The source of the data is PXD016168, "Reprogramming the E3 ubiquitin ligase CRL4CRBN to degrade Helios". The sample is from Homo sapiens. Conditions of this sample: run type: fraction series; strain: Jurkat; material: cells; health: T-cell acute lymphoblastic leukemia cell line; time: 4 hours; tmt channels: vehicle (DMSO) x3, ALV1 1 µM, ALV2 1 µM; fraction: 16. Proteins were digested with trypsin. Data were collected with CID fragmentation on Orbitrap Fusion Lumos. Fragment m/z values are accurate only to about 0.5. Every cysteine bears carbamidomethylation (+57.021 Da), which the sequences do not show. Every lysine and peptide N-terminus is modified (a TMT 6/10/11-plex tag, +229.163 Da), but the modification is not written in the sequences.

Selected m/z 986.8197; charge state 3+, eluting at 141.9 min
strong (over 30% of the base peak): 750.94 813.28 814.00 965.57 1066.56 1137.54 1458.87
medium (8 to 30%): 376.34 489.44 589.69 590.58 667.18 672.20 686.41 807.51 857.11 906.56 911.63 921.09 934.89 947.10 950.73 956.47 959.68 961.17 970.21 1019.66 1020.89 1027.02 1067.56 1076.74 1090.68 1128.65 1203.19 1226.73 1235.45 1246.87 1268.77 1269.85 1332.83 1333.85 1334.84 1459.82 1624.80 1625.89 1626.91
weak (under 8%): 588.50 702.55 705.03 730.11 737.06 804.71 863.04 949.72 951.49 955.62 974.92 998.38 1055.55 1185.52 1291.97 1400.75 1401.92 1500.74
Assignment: SYNNNEDAPHEPDGVALVWNMK [99%]
PTMs: only the fixed ones
Theoretical neutral mass: 2957.4384 Da
Precursor mass error: -0.4 ppm
Explained intensity: 45%
Specificity: one end was not made by the enzyme
Fragment matches:
376.34 → y1
489.44 → y2-H2O
686.41 → b10^2
730.11 → y11^2
750.94 → b11^2
807.51 → y4
857.11 → b13^2
863.04 → y13^2
906.56 → y5
911.63 → y14^2
934.89 → b15^2
947.10 → y15^2
1019.66 → y6
1027.02 → b17^2
1066.56 → b7
1067.56 → b7 13C
1076.74 → b18^2
1090.68 → y7
1137.54 → b8
1226.73 → b20^2
1246.87 → y9
1458.87 → y11
1459.82 → y11 13C
1500.74 → b11